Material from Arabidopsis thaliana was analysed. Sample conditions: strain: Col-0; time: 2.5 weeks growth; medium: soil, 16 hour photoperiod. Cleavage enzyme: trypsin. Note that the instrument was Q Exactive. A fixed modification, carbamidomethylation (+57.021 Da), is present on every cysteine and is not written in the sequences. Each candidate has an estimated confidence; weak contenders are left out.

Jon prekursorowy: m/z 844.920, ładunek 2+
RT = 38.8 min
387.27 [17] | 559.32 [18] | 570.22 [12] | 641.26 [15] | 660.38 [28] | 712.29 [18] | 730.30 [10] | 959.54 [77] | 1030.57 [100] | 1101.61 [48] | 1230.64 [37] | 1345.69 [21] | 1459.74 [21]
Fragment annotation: y3 at 387.27 | y5 at 559.32 | y6 at 660.38 | y8 at 959.54 | y9 at 1030.57 | y10 at 1101.61 | y11 at 1230.64 | y12 at 1345.69 | y14 at 1459.74 | b9 at 730.30 | b7-H2O at 570.22 | b8-H2O at 641.26 | b9-H2O at 712.29
Rank 1: AGTGGDEAAIWTGDLVR
Confidence in the match: 0.99
Close rivals: none found
PTMs: none
Bond coverage: 9 of 16
Precursor neutral mass: 1687.825 Da